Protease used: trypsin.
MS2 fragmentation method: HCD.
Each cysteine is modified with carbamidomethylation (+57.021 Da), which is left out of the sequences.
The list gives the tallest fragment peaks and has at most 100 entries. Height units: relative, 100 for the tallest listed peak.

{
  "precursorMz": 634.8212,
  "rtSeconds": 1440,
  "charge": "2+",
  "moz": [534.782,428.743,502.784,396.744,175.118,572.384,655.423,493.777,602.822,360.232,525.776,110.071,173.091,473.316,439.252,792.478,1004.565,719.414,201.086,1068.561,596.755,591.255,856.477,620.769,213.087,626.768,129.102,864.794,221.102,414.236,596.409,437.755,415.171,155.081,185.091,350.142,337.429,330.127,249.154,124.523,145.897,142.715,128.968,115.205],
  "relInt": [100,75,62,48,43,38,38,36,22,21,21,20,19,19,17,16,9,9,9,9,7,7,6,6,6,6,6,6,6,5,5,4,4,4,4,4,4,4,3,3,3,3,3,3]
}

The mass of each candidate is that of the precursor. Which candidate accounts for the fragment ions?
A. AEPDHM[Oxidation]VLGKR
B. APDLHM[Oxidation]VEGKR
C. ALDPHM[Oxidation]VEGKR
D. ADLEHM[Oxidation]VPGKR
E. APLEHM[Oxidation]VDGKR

AEPDHM[Oxidation]VLGKR, listed as A.

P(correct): 99%
Explained peaks: [(175.118, "y_1"), (360.232, "y_3"), (473.316, "y_4"), (572.384, "y_5"), (719.414, "y_6"), (856.477, "y_7"), (428.743, "y_7^2"), (1068.561, "y_9"), (534.782, "y_9^2"), (201.086, "b_2"), (655.423, "y_6-64"), (792.478, "y_7-64"), (396.744, "y_7-64^2"), (502.784, "y_9-64^2"), (525.776, "y_9-18^2"), (173.091, "a_2"), (602.822, "parent-64^2"), (185.091, "int PD-28"), (213.087, "int PD"), (350.142, "int PDH"), (110.071, "immonium H")]